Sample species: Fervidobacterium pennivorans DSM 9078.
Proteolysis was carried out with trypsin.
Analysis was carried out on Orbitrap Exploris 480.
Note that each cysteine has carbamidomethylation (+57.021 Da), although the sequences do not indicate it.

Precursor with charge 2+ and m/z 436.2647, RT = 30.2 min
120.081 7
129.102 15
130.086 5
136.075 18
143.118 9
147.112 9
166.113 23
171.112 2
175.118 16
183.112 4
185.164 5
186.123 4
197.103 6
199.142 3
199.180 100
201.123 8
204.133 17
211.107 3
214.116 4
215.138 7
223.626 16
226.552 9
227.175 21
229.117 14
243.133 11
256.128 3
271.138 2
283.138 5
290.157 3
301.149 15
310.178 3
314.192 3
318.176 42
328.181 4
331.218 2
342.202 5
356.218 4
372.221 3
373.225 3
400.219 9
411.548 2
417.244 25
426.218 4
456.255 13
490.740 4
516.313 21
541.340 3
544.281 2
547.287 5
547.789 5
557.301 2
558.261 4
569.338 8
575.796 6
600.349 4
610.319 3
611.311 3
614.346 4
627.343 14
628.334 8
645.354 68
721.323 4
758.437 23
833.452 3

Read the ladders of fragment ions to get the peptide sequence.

The precursor appears at m/z 436.2647 with charge 2+; its neutral mass is 870.515 Da.

y fragments, read from the C-terminus, starting with one water and one proton (19.018):
y1 147.112: +128.094 = K
y2 204.133: +57.021 = G
y3 318.176: +114.043 = N
y4 417.244: +99.068 = V
y5 516.313: +99.069 = V
y6 645.354: +129.041 = E
y7 758.437: +113.083 = L/I
The whole peptide (MH+) lies 113.09 above the last y ion, matching L/I

b series, reading in from the N-terminus, initial value a proton (1.007):
b2 227.175: +226.168 = maybe L/I + L/I
b3 356.218: +129.043 = E

It matches IIEVVNGK, which is 870.517 Da by calculation. Telling L from I takes more than these masses.

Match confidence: near certain
What each peak is: 199.180 a2, 645.354 y6, 318.176 y3, 417.244 y4, 758.437 y7, 227.175 b2, 516.313 y5, 204.133 y2, 129.102 y1-H2O, 301.149 y3-NH3, 229.117 internal-EV, 627.343 y6-H2O, 243.133 internal-IE, 147.112 y1, 400.219 y4-NH3, 628.334 y6-NH3, 201.123 internal-EV-CO, 215.138 internal-IE-CO, 130.086 y1-NH3, 342.202 internal-IEV, 214.116 internal-VN, 356.218 b3, 186.123 y2-H2O, 211.107 internal-EV-H2O, 199.142 internal-VV, 271.138 internal-VNG